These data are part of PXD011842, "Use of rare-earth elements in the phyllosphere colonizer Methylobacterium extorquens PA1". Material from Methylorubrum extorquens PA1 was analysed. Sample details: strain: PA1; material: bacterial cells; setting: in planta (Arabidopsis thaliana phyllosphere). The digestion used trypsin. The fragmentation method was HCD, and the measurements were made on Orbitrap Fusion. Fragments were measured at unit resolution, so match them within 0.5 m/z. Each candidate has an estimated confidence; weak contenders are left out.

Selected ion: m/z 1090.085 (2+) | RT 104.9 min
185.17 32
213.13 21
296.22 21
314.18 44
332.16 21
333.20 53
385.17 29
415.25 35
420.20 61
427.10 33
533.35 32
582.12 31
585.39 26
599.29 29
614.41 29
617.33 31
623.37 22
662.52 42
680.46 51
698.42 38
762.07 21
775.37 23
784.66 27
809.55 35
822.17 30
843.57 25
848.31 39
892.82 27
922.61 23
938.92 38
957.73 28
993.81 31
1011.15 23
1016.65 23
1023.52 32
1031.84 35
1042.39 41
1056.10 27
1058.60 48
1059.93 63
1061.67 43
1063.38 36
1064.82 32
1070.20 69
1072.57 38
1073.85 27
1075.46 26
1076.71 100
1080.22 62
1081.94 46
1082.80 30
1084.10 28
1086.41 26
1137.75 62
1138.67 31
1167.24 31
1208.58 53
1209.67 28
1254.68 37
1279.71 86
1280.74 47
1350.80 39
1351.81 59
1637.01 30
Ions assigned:
333.20: y3
420.20: y4
533.35: y5
662.52: y6
809.55: y7
922.61: y8
1023.52: y9
1137.75: y10
1208.58: y11
1279.71: y12
1350.80: y13
213.13: b2
314.18: b3
415.25: b4
1042.39: b11
296.22: b3-H2O
698.42: b7-H2O
185.17: a2
1138.67: y10 M+1
1209.67: y11 M+1
1280.74: y12 M+1
Proposed peptides: {"VLTTETALAAANTLFELSGTR": "99%"}
Explained intensity: 36%
Cleavages seen: 14 of 20
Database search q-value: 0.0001
Observed mass: 2178.155 Da
Order taken from the database: V1-L2, E5-L8, G19-R21